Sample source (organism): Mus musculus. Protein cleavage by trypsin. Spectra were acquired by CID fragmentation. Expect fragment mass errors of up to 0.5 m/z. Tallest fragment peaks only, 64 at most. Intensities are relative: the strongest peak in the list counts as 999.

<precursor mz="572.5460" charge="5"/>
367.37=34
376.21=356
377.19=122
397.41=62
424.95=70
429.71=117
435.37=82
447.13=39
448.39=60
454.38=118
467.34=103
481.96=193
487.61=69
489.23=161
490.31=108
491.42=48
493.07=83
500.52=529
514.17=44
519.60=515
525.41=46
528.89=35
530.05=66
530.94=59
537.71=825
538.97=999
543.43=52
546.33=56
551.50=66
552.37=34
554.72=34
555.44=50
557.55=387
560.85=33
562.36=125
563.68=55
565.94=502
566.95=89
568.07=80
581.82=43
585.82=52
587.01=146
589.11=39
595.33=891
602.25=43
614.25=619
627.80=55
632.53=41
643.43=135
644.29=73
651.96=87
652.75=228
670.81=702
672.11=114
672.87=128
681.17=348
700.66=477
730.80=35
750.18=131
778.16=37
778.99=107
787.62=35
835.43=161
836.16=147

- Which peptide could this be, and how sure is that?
  (tmt)-K(tmt)WQVTAINVGNINNDK(tmt)K(tmt)
Confidence: confident, 99%
Lower-ranked matches: none found

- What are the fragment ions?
  y1+ (376.21), y5++ (538.97), y8++ (681.17), y8+++ (454.38), y10++ (787.62), b7++ (643.43), b8++ (700.66), b9++ (750.18), b6++ or y12+++ (587.01), y1+ 13C (377.19)

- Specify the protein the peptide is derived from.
  Glutamate receptor 2 (Gria2, P23819), residues 172 to 188.

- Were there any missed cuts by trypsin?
  No cut occurred after K1 and K16, so the count is 2.

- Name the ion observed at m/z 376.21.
  m/z: 376.21 | Ion: y1+ | Description: the last residue (K), charge 1+

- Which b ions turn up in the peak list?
  b7, b8 and b9.